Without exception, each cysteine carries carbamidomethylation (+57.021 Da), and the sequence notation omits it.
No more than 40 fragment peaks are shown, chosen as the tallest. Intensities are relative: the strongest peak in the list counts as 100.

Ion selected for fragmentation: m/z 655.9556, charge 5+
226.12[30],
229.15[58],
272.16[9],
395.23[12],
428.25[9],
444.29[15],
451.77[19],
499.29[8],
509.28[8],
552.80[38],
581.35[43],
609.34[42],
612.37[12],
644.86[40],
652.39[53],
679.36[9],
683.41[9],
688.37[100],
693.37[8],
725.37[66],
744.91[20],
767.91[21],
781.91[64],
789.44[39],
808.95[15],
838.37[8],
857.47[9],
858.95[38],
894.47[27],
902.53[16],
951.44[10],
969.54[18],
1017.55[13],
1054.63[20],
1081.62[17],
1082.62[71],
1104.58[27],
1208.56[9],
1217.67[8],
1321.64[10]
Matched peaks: 444.29 y(3), 581.35 y(4), 652.39 y(5), 789.44 y(6), 395.23 y(6)^2, 902.53 y(7), 451.77 y(7)^2, 1017.55 y(8), 509.28 y(8)^2, 1104.58 y(9), 552.80 y(9)^2, 1217.67 y(10), 609.34 y(10)^2, 644.86 y(11)^2, 688.37 y(12)^2, 744.91 y(13)^2, 808.95 y(15)^2, 857.47 y(16)^2, 428.25 b(4), 499.29 b(5), 612.37 b(6), 683.41 b(7), 969.54 b(11), 725.37 b(15)^2, 781.91 b(16)^2, 858.95 b(18)^2, 894.47 b(19)^2, 679.36 y(12)-H2O^2, 226.12 internal-PGA, 272.16 internal-LAS
Putative peptide: KIADALASAAGHLDDLPGALSALSDLHAHK[+27.9949]LR [90%]
Chemical formula: C143H235N43O45
Calculated mass: 3274.7422 Da
Matched intensity: 78%
Cleavages seen: 20 of 31
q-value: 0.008

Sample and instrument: Digestion: trypsin. Acquisition was done on Q Exactive Plus.